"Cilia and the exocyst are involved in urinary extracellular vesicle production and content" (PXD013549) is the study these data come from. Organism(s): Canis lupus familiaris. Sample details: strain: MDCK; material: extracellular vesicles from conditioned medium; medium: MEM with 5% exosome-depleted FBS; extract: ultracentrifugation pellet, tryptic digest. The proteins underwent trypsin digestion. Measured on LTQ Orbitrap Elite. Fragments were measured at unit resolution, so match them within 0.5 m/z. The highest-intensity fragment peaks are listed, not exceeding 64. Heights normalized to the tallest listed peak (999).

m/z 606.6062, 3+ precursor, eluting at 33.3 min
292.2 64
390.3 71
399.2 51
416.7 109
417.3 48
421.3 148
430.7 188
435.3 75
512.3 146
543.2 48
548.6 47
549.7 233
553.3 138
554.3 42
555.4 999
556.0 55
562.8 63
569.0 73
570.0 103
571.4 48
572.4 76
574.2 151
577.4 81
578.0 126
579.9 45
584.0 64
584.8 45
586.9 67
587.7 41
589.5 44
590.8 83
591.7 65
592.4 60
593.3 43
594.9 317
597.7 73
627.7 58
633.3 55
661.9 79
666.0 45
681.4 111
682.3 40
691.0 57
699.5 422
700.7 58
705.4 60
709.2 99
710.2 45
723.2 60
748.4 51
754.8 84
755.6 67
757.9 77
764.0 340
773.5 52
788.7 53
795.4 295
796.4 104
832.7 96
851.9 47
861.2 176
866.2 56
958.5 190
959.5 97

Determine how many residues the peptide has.
Residues: 16.

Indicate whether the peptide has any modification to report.
No.

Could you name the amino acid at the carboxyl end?
Arginine, i.e. R.

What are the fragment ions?
292.2 is b3, 390.3 is y3, 421.3 is b4, 430.7 is b9^2, 512.3 is b10^2, 553.3 is y4, 554.3 is y4 M+1, 555.4 is y14^3, 574.2 is y15^3, 633.3 is b12^2, 681.4 is y5, 682.3 is y5 M+1, 699.5 is y12^2, 705.4 is b8-18, 723.2 is b8, 754.8 is y13-18^2, 764.0 is y13^2, 795.4 is y6, 796.4 is y6 M+1, 832.7 is y14^2, 861.2 is y15^2, 958.5 is y7, 959.5 is y7 M+1

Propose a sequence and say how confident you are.
PGHEGSTGHYNQYSQR
Reliability: secure, 99%

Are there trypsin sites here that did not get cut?
No.

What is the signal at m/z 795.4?
The signal at m/z 795.4 corresponds to y6, namely the last 6 residues (NQYSQR), charge 1+.